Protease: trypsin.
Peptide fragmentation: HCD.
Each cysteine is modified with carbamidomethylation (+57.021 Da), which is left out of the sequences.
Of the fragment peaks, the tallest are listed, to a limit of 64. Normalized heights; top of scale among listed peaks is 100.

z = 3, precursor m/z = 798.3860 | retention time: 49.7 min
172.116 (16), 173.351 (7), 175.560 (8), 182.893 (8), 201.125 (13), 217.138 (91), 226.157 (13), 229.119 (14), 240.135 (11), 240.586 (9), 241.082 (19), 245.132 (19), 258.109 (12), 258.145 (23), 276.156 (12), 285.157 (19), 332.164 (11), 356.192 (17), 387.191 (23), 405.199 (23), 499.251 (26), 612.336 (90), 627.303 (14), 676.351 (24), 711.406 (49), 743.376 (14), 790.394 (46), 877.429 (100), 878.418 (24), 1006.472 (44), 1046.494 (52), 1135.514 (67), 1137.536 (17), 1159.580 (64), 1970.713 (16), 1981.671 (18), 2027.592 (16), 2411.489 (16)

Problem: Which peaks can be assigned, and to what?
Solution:
y2: 276.156
y3: 405.199
y6: 676.351
y7: 790.394
y8: 877.429
y9: 1006.472
y10: 1135.514
b2: 245.132
b3: 332.164
b10: 1046.494
b11: 1159.580
y2-H2O: 258.145
y3-H2O: 387.191
a2: 217.138
int LS: 201.125
int PK: 226.157
int VE: 229.119
int PKDSA: 499.251
int PKDSAL: 612.336

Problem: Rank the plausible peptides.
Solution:
#1 MLSSEPKDSALVEESNGTLEEK | 0.99

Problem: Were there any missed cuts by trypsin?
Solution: 1, on the C-terminal side of K7.

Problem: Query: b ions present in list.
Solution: b2, b3, b10 and b11.

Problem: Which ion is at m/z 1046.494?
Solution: Peak at m/z 1046.494, assigned b10: the first 10 residues (MLSSEPKDSA), charge 1+.

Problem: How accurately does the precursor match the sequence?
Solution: Error +1.9 ppm vs. calculated m/z 798.3845.